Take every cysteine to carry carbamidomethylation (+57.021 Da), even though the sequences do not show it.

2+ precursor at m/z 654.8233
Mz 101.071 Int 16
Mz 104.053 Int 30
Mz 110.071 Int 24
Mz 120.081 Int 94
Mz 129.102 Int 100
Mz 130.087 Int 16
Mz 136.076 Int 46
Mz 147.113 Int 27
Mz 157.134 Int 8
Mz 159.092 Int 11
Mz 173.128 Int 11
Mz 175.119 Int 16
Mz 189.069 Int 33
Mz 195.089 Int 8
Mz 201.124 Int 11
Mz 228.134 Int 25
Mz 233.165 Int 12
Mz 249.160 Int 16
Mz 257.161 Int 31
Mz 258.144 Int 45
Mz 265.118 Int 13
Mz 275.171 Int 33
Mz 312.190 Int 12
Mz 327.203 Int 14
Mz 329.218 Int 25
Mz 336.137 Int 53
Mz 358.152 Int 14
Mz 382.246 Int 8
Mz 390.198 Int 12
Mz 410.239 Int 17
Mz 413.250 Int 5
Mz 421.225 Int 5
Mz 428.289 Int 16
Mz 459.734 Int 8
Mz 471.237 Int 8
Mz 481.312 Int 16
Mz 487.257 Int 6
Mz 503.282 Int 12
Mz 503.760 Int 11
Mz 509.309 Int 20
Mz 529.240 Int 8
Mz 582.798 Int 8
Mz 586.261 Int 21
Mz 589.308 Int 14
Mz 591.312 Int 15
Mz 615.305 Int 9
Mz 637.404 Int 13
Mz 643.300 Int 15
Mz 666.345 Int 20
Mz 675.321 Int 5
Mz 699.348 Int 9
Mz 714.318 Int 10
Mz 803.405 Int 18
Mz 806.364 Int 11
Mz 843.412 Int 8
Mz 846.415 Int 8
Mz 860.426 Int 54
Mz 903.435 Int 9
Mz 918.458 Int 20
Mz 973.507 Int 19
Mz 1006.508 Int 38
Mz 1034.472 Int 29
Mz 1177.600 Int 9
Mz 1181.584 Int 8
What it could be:
* MGFIGHYLDQK (99%)
Precursor error: -0.9 ppm; Intensity explained: 64%; Bonds covered: 10 of 10; Source protein: ATP-citrate synthase (ACLY, P53396); Taxon: Homo sapiens; Precursor neutral mass: 1307.632 Da; Order not shown by the fragments: none
Assignments:
Mz 101.071 Int 16 "immonium Q"
Mz 104.053 Int 30 "immonium M"
Mz 110.071 Int 24 "immonium H"
Mz 120.081 Int 94 "immonium F"
Mz 129.102 Int 100 "y1-H2O"
Mz 130.087 Int 16 "y1-NH3"
Mz 136.076 Int 46 "immonium Y"
Mz 147.113 Int 27 "y1"
Mz 157.134 Int 8 "n/a"
Mz 159.092 Int 11 "n/a"
Mz 173.128 Int 11 "n/a"
Mz 175.119 Int 16 "n/a"
Mz 189.069 Int 33 "b2"
Mz 195.089 Int 8 "int. GH"
Mz 201.124 Int 11 "n/a"
Mz 228.134 Int 25 "n/a"
Mz 233.165 Int 12 "n/a"
Mz 249.160 Int 16 "n/a"
Mz 257.161 Int 31 "y2-H2O"
Mz 258.144 Int 45 "y2-NH3"
Mz 265.118 Int 13 "n/a"
Mz 275.171 Int 33 "y2"
Mz 312.190 Int 12 "n/a"
Mz 327.203 Int 14 "n/a"
Mz 329.218 Int 25 "n/a"
Mz 336.137 Int 53 "b3"
Mz 358.152 Int 14 "int. GHY"
Mz 382.246 Int 8 "n/a"
Mz 390.198 Int 12 "y3"
Mz 410.239 Int 17 "n/a"
Mz 413.250 Int 5 "n/a"
Mz 421.225 Int 5 "n/a"
Mz 428.289 Int 16 "n/a"
Mz 459.734 Int 8 "n/a"
Mz 471.237 Int 8 "int. IGHY"
Mz 481.312 Int 16 "n/a"
Mz 487.257 Int 6 "y8^2"
Mz 503.282 Int 12 "y4"
Mz 503.760 Int 11 "n/a"
Mz 509.309 Int 20 "n/a"
Mz 529.240 Int 8 "int. HYLD"
Mz 582.798 Int 8 "n/a"
Mz 586.261 Int 21 "n/a"
Mz 589.308 Int 14 "y10^2"
Mz 591.312 Int 15 "n/a"
Mz 615.305 Int 9 "a6"
Mz 637.404 Int 13 "n/a"
Mz 643.300 Int 15 "b6"
Mz 666.345 Int 20 "y5"
Mz 675.321 Int 5 "n/a"
Mz 699.348 Int 9 "n/a"
Mz 714.318 Int 10 "n/a"
Mz 803.405 Int 18 "y6"
Mz 806.364 Int 11 "b7"
Mz 843.412 Int 8 "n/a"
Mz 846.415 Int 8 "n/a"
Mz 860.426 Int 54 "y7"
Mz 903.435 Int 9 "n/a"
Mz 918.458 Int 20 "n/a"
Mz 973.507 Int 19 "y8"
Mz 1006.508 Int 38 "n/a"
Mz 1034.472 Int 29 "b9"
Mz 1177.600 Int 9 "y10"
Mz 1181.584 Int 8 "n/a"

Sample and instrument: Derived from Homo sapiens. Sample details: run type: fraction series; strain: Hep3B; material: cells; health: hepatocellular carcinoma; method: Q Exactive, data-dependent LC-MS/MS; fraction: fraction 12. Method used for fragmentation: HCD.